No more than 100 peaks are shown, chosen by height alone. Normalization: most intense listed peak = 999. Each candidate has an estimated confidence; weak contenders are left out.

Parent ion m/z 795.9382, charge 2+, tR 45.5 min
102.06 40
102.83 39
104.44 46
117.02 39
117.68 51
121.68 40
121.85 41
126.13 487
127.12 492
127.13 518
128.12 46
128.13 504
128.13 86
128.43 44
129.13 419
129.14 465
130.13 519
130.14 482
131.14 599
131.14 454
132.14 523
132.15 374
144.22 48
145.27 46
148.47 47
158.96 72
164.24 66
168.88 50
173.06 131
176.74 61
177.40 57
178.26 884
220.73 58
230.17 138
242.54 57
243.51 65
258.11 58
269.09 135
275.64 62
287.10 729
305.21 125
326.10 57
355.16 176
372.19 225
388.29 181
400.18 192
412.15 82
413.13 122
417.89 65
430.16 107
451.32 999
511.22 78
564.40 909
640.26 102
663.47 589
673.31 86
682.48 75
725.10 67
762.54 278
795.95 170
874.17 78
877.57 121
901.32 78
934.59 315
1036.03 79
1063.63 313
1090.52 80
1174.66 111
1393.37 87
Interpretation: DGNIQEGDVVLK[TMTpro] - secure
Modified residues: a TMTpro tag on K12; Chemical formula: C62[13C]7H116N16[15N]2O24; Calculated monoisotopic mass: 1589.8585 Da; Matched intensity: 77%; Backbone bonds with an ion: 10 of 11; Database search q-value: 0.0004; Taxon: Mus musculus; Precursor neutral mass: 1589.862 Da
Identified fragments:
451.32,y1
564.40,y2
663.47,y3
762.54,y4
877.57,y5
934.59,y6
1063.63,y7
173.06,b2
287.10,b3
400.18,b4
1174.66,y8-NH3
269.09,b3-H2O
511.22,b5-NH3
640.26,b6-NH3
372.19,a4
258.11,internal QE
430.16,internal QEGD
102.06,immonium E
305.21,intact tag
126.13,tag reporter
127.12,tag reporter
127.13,tag reporter
128.12,tag reporter
128.13,tag reporter
128.13,tag reporter
129.13,tag reporter
129.14,tag reporter
130.13,tag reporter
130.14,tag reporter
131.14,tag reporter
131.14,tag reporter
132.14,tag reporter
132.15,tag reporter

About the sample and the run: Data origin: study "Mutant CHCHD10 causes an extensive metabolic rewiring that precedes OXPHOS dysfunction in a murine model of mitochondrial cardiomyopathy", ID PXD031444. The sample analysed here came from Mus musculus. Conditions of this sample: material: heart. The peptides come from proteins digested with trypsin. Precursors were fragmented using HCD; instrument: Orbitrap Fusion Lumos.